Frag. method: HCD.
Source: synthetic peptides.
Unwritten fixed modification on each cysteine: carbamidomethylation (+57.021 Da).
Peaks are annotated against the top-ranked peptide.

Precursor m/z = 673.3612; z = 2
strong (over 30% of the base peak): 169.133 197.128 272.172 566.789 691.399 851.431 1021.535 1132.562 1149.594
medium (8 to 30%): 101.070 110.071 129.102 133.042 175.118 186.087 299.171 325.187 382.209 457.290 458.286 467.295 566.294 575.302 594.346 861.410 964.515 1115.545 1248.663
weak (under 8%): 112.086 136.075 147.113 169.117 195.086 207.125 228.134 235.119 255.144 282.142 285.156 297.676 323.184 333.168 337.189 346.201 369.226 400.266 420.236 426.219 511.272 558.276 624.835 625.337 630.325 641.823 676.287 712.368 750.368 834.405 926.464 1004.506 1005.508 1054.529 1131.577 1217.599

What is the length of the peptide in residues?
Peptide length = 12 residues.

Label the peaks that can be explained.
mz,ion
175.12,y1 +R
272.17,y2 +P
400.27,y3 +K
457.29,y4 +G
594.35,y5 +H
691.40,y6 +P
346.20,y6²⁺
851.43,y7 +C
426.22,y7²⁺
964.52,y8 +L
1021.54,y9 +G
511.27,y9²⁺
1149.59,y10 +Q
575.30,y10²⁺
1248.66,y11 +V
624.84,y11²⁺
197.13,b2 +PV
325.19,b3 +Q
382.21,b4 +G
255.14,y2-NH3
834.41,y7-NH3
1004.51,y9-NH3
1132.56,y10-NH3
566.79,y10-NH3²⁺
169.13,a2
186.09,int QG
195.09,int HG
207.13,int PH-CO
228.13,int VQ
235.12,int PH
285.16,int VQG
299.17,int QGL
323.18,int HGK
420.24,int PHGK
101.07,imm(Q)
110.07,imm(H)
112.09,imm(R-NH3)
133.04,imm(C(cam))
625.34,y11²⁺ iso1
1005.51,y9-NH3 iso1

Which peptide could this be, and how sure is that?
PVQGLCPHGKPR (confident)

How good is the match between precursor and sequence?
The theoretical m/z is 673.3615, which gives an error of -0.5 ppm.

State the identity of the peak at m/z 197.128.
At m/z 197.128: b2, corresponding to the first 2 residues (PV), charge 1+.

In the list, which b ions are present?
b2, b3 and b4.

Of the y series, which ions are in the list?
y1, y2, y3, y4, y5, y6, y7, y8, y9, y10 and y11.